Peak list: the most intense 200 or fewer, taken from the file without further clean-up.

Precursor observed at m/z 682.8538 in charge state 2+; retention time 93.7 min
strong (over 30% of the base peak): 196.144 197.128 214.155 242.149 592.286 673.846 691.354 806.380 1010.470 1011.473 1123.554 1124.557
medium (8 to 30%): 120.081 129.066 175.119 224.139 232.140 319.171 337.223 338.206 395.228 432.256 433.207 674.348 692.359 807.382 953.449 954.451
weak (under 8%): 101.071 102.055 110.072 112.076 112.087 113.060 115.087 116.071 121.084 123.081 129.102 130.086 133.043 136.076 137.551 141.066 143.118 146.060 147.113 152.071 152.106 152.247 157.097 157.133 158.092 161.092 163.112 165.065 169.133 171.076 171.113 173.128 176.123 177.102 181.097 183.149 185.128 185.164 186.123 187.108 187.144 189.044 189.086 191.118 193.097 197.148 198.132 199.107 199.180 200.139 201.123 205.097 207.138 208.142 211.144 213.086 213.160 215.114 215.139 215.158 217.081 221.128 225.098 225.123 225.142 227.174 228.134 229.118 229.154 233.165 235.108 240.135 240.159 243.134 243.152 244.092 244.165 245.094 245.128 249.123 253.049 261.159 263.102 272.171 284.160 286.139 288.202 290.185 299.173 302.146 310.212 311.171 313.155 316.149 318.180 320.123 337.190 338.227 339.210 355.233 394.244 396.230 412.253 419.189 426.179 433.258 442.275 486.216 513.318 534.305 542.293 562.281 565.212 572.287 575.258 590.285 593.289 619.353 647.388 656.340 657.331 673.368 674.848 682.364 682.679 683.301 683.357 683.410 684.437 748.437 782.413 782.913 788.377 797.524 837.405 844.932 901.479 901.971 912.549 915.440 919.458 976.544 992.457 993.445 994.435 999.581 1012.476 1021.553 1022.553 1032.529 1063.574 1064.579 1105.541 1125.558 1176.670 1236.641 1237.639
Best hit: QILGFDVC(cam)LSGR
Reliability: confident, 99%
Modifications: carbamidomethylation on C8 | Bonds covered: 11 of 11 | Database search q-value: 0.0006 | Precursor neutral mass: 1363.693 Da
Marked peaks: 1123.554: y10, 1010.470: y9, 214.155: a2, 806.380: y7, 1124.557: y10 isotope, 691.354: y6, 673.846: prec-18^2+, 1011.473: y9 isotope, 242.149: b2, 592.286: y5, 224.139: b2-18, 120.081: F immonium, 674.348: prec-18^2+ isotope, 953.449: y8, 338.206: b3-17, 395.228: b4-17, 175.119: y1, 807.382: y7 isotope, 319.171: y3, 337.223: b3-18, 433.207: int LGFD, 692.359: y6 isotope, 232.140: y2, 954.451: y8 isotope, 432.256: y4, 320.123: int GFD, 225.123: b2-17, 656.340: b6-18, 215.158: a2 isotope, 177.102: int GF-28, 171.113: int LG, 1236.641: y11, 101.071: a1, 355.233: b3, 593.289: y5 isotope, 201.123: int LS, 575.258: y5-17, 173.128: int LS-28, 143.118: int LG-28, 992.457: y9-18, 396.230: b4-17 isotope, 1125.558: y10 2nd isotope, 788.377: y7-18, 199.180: int IL-28, 1237.639: y11 isotope, 225.142: b2-18 isotope, 243.152: b2 isotope, 1012.476: y9 2nd isotope, 158.092: y1-17, 674.848: prec-18^2+ 2nd isotope, 1105.541: y10-18, 112.087: R-17 immonium, 993.445: y9-17, 302.146: y3-17, 263.102: int FD, 205.097: int GF, 394.244: b4-18, 318.180: int LGF, 339.210: b3-17 isotope, 227.174: int IL, 235.108: int FD-28, 419.189: int GFDV, 542.293: b5-17, 338.227: b3-18 isotope, 915.440: b8-18, 562.281: y10^2+, 121.084: F immonium isotope, 412.253: b4, 433.258: y4 isotope, 133.043: C(cam) immonium, 215.114: y2-17, 176.123: y1 isotope

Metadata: This sample is of Stylophora pistillata origin. Sample details: material: skeleton (cleaned skeletal powder); treatment: BS3 cross-linking; extract: EDTA-insoluble skeletal organic matrix. Digestion protease: trypsin. The experiment used Q Exactive HF as its mass spectrometer.